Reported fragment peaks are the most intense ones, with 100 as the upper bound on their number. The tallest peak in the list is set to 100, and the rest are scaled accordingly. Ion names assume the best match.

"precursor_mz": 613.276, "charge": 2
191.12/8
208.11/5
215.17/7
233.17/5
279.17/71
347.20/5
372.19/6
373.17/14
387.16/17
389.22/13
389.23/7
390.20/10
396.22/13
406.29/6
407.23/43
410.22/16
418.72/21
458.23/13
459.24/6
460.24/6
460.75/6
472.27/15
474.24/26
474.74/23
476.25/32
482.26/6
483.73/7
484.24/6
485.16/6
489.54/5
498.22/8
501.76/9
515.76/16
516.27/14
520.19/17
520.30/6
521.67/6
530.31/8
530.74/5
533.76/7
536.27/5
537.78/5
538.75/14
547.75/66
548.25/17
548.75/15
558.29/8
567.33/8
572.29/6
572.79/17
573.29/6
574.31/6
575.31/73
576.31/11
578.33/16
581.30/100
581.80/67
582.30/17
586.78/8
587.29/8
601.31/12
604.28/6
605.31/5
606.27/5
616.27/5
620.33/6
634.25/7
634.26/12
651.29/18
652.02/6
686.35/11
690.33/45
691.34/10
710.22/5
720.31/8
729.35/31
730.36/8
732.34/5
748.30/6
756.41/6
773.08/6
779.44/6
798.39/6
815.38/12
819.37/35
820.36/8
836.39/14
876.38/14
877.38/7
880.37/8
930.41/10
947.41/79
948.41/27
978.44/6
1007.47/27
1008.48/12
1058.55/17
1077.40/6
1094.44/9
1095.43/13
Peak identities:
  279.17 y(2) +M(+15.99)L
  407.23 y(3) +Q
  536.27 y(4) +E
  651.29 y(5) +D
  1007.47 y(8) +KEV
  347.20 b(3) +SMK
  476.25 b(4) +E
  575.31 b(5) +V
  690.33 b(6) +D
  819.37 b(7) +E
  410.22 b(7)(2+)
  947.41 b(8) +Q
  474.24 b(8)(2+)
  1094.44 b(9) +M(+15.99)
  547.75 b(9)(2+)
  389.22 y(3)-18
  634.26 y(5)-17
  732.34 y(6)-18
  458.23 b(4)-18
  558.29 b(5)-17
  930.41 b(8)-17
  1077.40 b(9)-17
  191.12 a(2)
  576.31 b(5) iso1
  691.34 b(6) iso1
  820.36 b(7) iso1
  948.41 b(8) iso1
  1008.48 y(8) iso1
Proposed peptides:
* SMKEVDEQM(+15.99)L	confident
Modified residues: oxidation on M9
Elemental formula: C49H84N12O20S2
Theoretical neutral mass: 1224.5366 Da
Cleavages seen: 8 of 9
Precursor neutral mass: 1224.537 Da
Cleavage: one end was not made by the enzyme
Stretches of unproven order: S1-M2

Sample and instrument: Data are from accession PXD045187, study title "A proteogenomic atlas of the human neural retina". Sample origin: Homo sapiens. Proteins were digested with chymotrypsin. The data come from timsTOF Pro 2. The fragment scans are low resolution (about ±0.5 m/z).